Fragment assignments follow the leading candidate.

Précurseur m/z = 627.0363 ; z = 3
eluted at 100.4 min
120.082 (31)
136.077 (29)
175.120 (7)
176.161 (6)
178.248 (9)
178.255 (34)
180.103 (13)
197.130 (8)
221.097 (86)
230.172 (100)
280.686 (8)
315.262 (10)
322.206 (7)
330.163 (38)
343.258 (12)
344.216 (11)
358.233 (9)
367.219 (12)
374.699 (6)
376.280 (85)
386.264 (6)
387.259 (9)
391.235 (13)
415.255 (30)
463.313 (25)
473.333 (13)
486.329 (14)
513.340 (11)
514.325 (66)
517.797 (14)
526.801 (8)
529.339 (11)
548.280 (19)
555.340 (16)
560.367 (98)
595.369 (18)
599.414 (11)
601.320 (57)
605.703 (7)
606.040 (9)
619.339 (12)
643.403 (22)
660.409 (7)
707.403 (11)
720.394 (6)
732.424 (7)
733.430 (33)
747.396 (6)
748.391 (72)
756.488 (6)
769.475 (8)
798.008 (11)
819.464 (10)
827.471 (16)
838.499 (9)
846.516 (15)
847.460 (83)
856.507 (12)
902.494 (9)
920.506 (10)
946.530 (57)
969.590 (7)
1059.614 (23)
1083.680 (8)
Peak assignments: 376.280 is y1 +K(tmt), 463.313 is y2 +S, 560.367 is y3 +P, 280.686 is y3++, 707.403 is y4 +M(ox), 358.233 is b1 +(tmt)-Q, 601.320 is b3 +QD, 748.391 is b4 +F, 847.460 is b5 +V, 946.530 is b6 +V, 1059.614 is b7 +L, 643.403 is y4-CH4SO, 756.488 is y5-CH4SO, 720.394 is a4, 819.464 is a5, 605.703 is prec-CH4SO+++, 120.082 is imm. F, 230.172 is cleaved tag, 606.040 is prec-CH4SO+++ iso1
Likeliest peptide: (tmt)-QQDFVVLIM(ox)PSK(tmt), secure
PTMs: a TMT 6/10/11-plex tag on the N-terminus, oxidation on M9 and a TMT 6/10/11-plex tag on K12
Elemental formula: C80[13C]8H145N17[15N]2O23S
Intensity explained: 50%
Cleavages seen: 10 of 11
Precursor neutral mass: 1878.087 Da
Order not shown by the fragments: Q2-D3

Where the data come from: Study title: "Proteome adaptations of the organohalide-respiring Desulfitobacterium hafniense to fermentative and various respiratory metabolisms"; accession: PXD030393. Taxonomy: Desulfitobacterium hafniense DCB-2. Sample conditions: strain: DCB-2; material: cells; extract: OFF-Gel peptide fraction; fraction: 07. Proteins were proteolysed with trypsin. Spectra from Orbitrap Fusion Lumos, fragmentation method HCD.